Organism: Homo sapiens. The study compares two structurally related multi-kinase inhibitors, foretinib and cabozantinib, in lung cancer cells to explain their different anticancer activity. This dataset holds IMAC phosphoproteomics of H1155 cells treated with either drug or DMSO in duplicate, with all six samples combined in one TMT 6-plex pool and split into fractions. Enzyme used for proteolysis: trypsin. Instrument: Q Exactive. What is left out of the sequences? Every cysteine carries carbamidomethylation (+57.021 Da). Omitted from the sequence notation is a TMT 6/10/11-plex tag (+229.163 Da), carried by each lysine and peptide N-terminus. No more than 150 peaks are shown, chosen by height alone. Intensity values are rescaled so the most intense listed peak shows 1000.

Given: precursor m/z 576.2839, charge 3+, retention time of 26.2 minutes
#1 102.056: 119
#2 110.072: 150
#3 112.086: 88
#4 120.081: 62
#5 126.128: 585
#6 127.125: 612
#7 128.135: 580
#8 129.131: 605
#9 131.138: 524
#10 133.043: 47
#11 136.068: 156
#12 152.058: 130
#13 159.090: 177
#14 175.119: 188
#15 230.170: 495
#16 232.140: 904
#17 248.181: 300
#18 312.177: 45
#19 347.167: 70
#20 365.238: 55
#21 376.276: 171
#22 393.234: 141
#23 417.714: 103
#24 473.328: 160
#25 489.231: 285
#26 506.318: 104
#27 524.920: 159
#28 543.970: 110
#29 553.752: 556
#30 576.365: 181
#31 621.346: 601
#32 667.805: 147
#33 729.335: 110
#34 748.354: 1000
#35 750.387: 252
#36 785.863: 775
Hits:
1. YLDESSGGWRDGR 0.99
Mods: only the fixed ones | Formula: C71[13C]4H112N21[15N]O25 | Source protein: Deoxyribonuclease-2-alpha (DNASE2, O00115) | Location: 53-65 | Taxon: Homo sapiens | Measured neutral mass: 1725.830 Da | Order taken from the database: S5-R10
Interpreted peaks: 102.056 immonium E | 112.086 immonium R-NH3 | 126.128 tag reporter | 127.125 tag reporter | 128.135 tag reporter | 129.131 tag reporter | 131.138 tag reporter | 159.090 immonium W | 175.119 y1 | 230.170 intact tag | 232.140 y2 | 347.167 y3 | 365.238 a1 | 393.234 b1 | 489.231 y9^2 | 506.318 b2 | 553.752 y10^2 | 621.346 b3 | 667.805 y12^2 | 748.354 b11^2 | 750.387 b4